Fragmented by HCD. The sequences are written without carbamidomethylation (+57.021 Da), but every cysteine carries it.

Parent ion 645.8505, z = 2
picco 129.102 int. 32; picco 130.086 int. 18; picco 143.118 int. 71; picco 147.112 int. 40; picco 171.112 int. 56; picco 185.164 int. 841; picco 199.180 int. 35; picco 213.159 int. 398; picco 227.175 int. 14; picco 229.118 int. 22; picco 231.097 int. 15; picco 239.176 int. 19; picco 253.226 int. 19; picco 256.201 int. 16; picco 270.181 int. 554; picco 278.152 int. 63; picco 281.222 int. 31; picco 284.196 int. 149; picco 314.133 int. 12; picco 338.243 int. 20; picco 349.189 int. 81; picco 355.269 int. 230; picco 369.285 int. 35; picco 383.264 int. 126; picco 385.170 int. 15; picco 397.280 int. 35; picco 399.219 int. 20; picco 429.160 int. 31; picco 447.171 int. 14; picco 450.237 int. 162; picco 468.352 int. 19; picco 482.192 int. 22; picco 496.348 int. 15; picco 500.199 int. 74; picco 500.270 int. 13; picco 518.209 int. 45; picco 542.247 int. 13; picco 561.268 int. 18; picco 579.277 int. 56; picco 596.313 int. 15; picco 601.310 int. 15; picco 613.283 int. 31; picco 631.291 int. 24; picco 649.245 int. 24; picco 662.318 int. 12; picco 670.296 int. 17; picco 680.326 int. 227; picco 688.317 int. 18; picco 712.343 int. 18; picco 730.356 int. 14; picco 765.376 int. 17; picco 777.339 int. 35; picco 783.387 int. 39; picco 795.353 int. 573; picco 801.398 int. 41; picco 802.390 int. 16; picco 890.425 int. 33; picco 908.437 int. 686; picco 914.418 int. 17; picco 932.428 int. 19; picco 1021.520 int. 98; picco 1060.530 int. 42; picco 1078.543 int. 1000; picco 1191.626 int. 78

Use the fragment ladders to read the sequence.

The uncharged mass of the precursor at m/z 645.8505 (2+) is 1289.686 Da.

The y ions, taken from the C-terminus, build up from water plus a proton (19.018):
y1 147.112: +128.094 = K
y2 278.152: +131.040 = M
y3 349.189: +71.037 = A
y4 450.237: +101.048 = T
y5 579.277: +129.040 = E
y6 680.326: +101.049 = T
y7 795.353: +115.027 = D
y8 908.437: +113.084 = L/I
y9 1021.520: +113.083 = L/I
y10 1078.543: +57.023 = G
y11 1191.626: +113.083 = L/I
Between the last y ion and the whole peptide (MH+): 99.07 = V

Reading from the N-terminal end, the b series starts at a proton (1.007):
b2 213.159: +212.152 = tentatively L/I + V, order unknown
b3 270.181: +57.022 = G
b4 383.264: +113.083 = L/I
b5 496.348: +113.084 = L/I

The match is VLGLIDTETAMK (calculated mass 1289.690 Da). Caveat: nothing in these steps tells L from I.

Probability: 99%
Peaks accounted for: y1-H2O+ (129.10) | y1-NH3+ (130.09) | int. LG-CO (143.12) | y1+ (147.11) | int. LG (171.11) | a2+ (185.16) | int. LI-CO (199.18) | b2+ (213.16) | int. LI (227.18) | int. ID (229.12) | int. TE (231.10) | b3+ (270.18) | y2+ (278.15) | int. LGL (284.20) | y3+ (349.19) | a4+ (355.27) | b4+ (383.26) | int. LGLI (397.28) | int. DTET (447.17) | y4+ (450.24) | a5+ (468.35) | b5+ (496.35) | y5-H2O+ (561.27) | y5+ (579.28) | y11++ (596.31) | y6-H2O+ (662.32) | y6+ (680.33) | y7-H2O+ (777.34) | y7+ (795.35) | y8-H2O+ (890.43) | y8+ (908.44) | y9+ (1021.52) | y10-H2O+ (1060.53) | y10+ (1078.54) | y11+ (1191.63)